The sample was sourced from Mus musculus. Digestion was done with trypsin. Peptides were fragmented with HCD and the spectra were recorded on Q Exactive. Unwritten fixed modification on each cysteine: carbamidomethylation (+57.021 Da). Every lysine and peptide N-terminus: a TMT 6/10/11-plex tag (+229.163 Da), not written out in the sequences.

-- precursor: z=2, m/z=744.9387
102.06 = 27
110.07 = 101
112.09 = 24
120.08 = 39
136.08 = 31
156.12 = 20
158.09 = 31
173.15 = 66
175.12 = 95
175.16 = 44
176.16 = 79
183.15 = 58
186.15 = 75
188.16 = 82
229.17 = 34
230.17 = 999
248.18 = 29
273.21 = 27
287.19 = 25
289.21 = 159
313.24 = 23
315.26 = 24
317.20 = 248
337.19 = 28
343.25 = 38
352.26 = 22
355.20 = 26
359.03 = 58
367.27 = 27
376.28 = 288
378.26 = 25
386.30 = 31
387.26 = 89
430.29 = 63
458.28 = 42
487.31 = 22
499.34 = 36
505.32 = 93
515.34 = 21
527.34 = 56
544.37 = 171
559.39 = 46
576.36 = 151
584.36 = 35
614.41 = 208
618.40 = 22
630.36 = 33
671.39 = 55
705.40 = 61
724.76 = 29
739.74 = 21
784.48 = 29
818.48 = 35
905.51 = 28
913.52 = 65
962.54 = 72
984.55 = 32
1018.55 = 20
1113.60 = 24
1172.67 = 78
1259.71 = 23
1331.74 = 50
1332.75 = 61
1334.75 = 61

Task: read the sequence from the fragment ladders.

The precursor ion (m/z 744.9387, charge 2+) has a neutral mass of 1487.863 Da.

y ions in order from the C-terminus, measured from water plus a proton (19.018):
y1 376.28: +357.26 = K(+229.16)
y2 505.32: +129.04 = E
y3 576.36: +71.04 = A
y4 705.40: +129.04 = E
y5 818.48: +113.08 = L/I
y6 905.51: +87.03 = S
y7 962.54: +57.03 = G
y9 1172.67: +210.13 = a gap that could be L/I + P
Intact peptide (MH+) less the final y ion: 316.20 = S with the terminal +229.16

b-ion series, N-terminus onward, starting at 1.007 (a proton):
b1 317.20: +316.19 = S with the terminal +229.16
b3 527.34: +210.14 = a gap that could be L/I + P
b4 584.36: +57.02 = G
b5 671.39: +87.03 = S
b6 784.48: +113.09 = L/I
b7 913.52: +129.04 = E
b8 984.55: +71.03 = A
b9 1113.60: +129.05 = E
Taking water and the last b ion from MH+ leaves 357.26 = K(+229.16)

Together the steps give S(210.14 Da)GSLEAEK, with each open stretch written as its mass. Any L could be I.

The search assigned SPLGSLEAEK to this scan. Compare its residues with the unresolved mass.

210.14 = PL (calculated 210.137)
Peptide mass: 1487.860 Da (calculated).

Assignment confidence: 0.99
Ions assigned:
ion	m/z
immonium E	102.06
whole tag	230.17
a1	289.21
b1	317.20
internal PLGS	355.20
y1	376.28
y2-H2O	487.31
a3	499.34
y2	505.32
b3	527.34
y3	576.36
b4	584.36
b5	671.39
y4	705.40
b6	784.48
y5	818.48
y6	905.51
b7	913.52
y7	962.54
b8	984.55
b9	1113.60
y9	1172.67